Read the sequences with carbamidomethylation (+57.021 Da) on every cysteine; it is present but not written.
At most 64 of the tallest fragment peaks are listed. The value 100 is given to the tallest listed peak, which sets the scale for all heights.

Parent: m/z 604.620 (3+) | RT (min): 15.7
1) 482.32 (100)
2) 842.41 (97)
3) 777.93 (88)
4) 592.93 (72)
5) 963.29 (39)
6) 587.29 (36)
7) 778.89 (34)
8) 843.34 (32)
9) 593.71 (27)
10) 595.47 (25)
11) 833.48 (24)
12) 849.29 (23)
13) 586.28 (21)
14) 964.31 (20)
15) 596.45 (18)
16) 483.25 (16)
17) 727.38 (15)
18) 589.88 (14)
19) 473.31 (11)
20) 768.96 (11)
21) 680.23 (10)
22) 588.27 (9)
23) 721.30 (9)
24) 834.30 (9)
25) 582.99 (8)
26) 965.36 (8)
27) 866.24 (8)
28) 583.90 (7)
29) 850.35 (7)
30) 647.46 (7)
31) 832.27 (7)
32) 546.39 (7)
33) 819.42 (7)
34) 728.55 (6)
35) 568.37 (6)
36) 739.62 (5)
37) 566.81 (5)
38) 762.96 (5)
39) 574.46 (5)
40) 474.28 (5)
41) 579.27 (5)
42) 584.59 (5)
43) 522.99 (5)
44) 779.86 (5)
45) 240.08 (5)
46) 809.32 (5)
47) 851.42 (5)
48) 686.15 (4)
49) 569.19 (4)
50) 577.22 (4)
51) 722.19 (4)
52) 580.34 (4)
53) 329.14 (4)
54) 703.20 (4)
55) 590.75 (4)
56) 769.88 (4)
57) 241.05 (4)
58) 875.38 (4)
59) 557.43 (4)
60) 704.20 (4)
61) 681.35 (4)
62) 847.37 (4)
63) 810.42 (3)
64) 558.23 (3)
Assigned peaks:
* 579.27 = y4
* 680.23 = y5 +T
* 809.32 = y6 +E
* 866.24 = y7 +G
* 963.29 = y8 +P
* 482.32 = y8^2+
* 647.46 = y11^2+ +TTK
* 727.38 = y12^2+ +C
* 777.93 = y13^2+ +T
* 842.41 = y14^2+ +E
* 721.30 = b6
* 849.29 = b7 +K
* 566.81 = b10^2+ +PGE
* 762.96 = b13^2+ +TCM
* 819.42 = b14^2+ +I
* 768.96 = y13-18^2+
* 833.48 = y14-18^2+
* 240.08 = b2-18
* 703.20 = b6-18
* 681.35 = y5 13C
* 722.19 = b6 13C
* 850.35 = b7 13C
* 964.31 = y8 13C
Possible peptides:
1. KETCTTKPGETCMIR: 99%
Modified residues: only the fixed ones
Intensity explained: 52%
Bonds covered: 12 of 14

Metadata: Origin (species): Mus musculus. Conditions of this sample: strain: CD-1; material: seminal vesicle; health: orchidectomized; treatment: vehicle (corn oil); time: 5 days daily injection, 24 h after last dose. Enzymatic digestion was performed using trypsin. The peptides were measured on LTQ Orbitrap Velos. Fragment tolerance: 0.5 m/z.